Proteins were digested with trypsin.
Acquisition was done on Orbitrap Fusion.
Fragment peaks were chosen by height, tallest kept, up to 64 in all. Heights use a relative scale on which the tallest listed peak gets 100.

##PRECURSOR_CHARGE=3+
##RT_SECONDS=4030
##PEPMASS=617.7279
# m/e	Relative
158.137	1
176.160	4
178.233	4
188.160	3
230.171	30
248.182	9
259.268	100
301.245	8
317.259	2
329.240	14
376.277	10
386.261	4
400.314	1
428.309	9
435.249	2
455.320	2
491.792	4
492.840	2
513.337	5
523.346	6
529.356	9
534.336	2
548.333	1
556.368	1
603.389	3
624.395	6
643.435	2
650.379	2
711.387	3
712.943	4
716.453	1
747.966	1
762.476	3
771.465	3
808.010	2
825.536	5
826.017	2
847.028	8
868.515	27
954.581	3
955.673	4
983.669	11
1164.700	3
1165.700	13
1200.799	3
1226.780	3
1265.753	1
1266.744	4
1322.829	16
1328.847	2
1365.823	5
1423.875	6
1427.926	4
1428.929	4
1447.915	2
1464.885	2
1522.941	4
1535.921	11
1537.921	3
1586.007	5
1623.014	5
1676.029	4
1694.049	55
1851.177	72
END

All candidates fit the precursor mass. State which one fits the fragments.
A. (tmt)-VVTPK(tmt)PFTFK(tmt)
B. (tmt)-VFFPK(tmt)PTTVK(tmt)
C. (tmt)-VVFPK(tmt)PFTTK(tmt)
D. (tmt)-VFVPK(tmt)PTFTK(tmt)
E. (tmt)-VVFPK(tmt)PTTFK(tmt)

Pick A, (tmt)-VVTPK(tmt)PFTFK(tmt). Per candidate, the matched b and y ions number 13 for A, 3 for B, 5 for C, 4 for D and 8 for E.

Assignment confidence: very high, 99%
Labelled peaks:
376.277: y1
523.346: y2
624.395: y3
771.465: y4
868.515: y5
1322.829: y7
1423.875: y8
1522.941: y9
329.240: b1
428.309: b2
529.356: b3
983.669: b5
1328.847: b8
301.245: a1
400.314: a2
955.673: a5
1851.177: precursor
556.368: internal TPK(tmt)
230.171: cleaved tag